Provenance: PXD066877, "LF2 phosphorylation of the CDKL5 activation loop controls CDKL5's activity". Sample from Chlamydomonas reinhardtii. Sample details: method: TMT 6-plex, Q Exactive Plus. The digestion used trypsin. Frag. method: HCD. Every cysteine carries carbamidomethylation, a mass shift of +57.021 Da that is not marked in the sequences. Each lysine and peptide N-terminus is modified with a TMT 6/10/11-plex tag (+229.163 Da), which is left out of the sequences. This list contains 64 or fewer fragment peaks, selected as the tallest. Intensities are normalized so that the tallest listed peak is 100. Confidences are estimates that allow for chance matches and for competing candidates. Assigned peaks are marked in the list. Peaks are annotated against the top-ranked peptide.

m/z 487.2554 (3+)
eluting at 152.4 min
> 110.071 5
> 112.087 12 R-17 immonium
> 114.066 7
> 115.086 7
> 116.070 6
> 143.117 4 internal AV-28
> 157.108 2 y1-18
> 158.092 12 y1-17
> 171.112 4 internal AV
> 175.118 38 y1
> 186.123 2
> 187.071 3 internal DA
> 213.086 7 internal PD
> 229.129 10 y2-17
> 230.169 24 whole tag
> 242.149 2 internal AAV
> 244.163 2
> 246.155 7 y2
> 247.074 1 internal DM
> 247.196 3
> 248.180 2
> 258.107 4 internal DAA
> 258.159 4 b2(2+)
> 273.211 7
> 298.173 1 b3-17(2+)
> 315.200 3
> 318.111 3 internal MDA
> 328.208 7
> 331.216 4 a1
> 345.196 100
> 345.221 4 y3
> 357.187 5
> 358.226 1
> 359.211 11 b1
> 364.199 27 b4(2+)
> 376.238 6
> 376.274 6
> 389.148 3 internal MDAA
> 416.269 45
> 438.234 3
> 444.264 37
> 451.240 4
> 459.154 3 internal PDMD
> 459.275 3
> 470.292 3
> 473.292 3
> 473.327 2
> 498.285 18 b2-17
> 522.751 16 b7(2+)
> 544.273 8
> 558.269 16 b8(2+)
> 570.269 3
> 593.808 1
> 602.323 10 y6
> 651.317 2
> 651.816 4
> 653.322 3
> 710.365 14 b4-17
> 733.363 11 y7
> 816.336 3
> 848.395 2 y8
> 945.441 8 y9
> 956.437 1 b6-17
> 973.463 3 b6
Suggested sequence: ERPDMDAAVAR 0.99
Chemical formula: C57[13C]4H103N18[15N]O20S
Monoisotopic mass: 1458.7452 Da
Share of listed intensity explained: 50%
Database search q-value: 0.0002
Source protein: enoyl-[acyl-carrier-protein] reductase (CHLRE_01g035350v5, A0A2K3E708)